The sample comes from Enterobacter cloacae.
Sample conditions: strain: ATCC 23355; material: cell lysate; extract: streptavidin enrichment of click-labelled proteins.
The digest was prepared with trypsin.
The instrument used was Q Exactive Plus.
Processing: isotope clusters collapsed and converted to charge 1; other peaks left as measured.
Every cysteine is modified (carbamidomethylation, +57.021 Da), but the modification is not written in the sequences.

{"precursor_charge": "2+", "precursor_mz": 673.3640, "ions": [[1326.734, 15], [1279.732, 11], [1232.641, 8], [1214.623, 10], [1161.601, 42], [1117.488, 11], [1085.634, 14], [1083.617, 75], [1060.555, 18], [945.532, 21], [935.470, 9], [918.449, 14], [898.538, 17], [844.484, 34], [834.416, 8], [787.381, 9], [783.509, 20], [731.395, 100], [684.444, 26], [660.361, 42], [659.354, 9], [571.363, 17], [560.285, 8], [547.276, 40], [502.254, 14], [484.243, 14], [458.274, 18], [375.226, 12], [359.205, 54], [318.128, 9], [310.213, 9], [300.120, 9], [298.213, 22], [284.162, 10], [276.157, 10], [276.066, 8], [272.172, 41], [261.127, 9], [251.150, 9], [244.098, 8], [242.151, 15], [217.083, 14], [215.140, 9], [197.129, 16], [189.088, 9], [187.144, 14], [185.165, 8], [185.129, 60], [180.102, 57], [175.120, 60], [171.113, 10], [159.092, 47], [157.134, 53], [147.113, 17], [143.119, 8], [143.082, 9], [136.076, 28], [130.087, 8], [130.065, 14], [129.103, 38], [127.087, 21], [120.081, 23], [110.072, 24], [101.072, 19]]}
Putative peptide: LATDTIALGDVEK
Chance of being right: 0.99
Modified residues: none | Monoisotopic mass: 1344.7137 Da | Backbone bonds with an ion: 11 of 12 | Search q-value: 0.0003 | Observed mass: 1344.713 Da | Order not shown by the fragments: G9-D10
Annotated peaks:
147.113	y1
276.157	y2
375.226	y3
547.276	y5
660.361	y6
731.395	y7
844.484	y8
945.532	y9
1060.555	y10
1161.601	y11
1232.641	y12
185.129	b2
502.254	b5
129.103	y1-18
130.087	y1-17
1214.623	y12-18
484.243	b5-18
157.134	a2
242.151	internal-ALG
298.213	internal-IAL